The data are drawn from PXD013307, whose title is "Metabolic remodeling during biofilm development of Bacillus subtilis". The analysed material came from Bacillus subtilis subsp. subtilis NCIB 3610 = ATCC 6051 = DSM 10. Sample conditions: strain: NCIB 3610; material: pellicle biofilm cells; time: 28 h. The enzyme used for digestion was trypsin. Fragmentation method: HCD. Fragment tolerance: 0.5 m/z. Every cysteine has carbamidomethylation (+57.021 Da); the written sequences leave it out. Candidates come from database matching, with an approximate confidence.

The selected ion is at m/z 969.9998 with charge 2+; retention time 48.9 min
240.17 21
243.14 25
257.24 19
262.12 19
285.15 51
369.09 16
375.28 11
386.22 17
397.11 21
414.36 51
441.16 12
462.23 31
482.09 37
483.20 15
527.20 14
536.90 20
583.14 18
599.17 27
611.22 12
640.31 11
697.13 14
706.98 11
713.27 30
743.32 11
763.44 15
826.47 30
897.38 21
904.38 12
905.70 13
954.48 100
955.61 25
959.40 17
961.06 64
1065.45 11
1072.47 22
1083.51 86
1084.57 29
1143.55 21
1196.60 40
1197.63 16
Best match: GNIELDTLEGALNHSISR
Confidence: 99%
Also possible: none in contention
Modifications: none
Elemental formula: C81H135N25O30
Explained intensity: 73%
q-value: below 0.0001
From protein: Plipastatin synthase subunit A (ppsA, P39845)
Location: 38-55
Taxon: Bacillus subtilis
Neutral mass: 1937.985 Da
Order not shown by the fragments: G1-I3, D6-T7, N13-H14, S17-R18
Peak labels: y9+ 954.48, y10+ 1083.51, p-H2O++ 961.06, b4+ 414.36, b3+ 285.15, y11+ 1196.60, y4+ 462.23, y6+ 713.27, y7+ 826.47, y10+ M+1 1084.57, y5+ or y11++ 599.17, y9+ M+1 955.61, b4-NH3+ 397.11, y8+ 897.38, a3+ 257.24, y2+ 262.12, a4+ 386.22, y11+ M+1 1197.63, y14++ 763.44, b5+ 527.20, y3+ 375.28, y10-H2O+ 1065.45, b7+ 743.32, y12-H2O++ 640.31, y13++ 706.98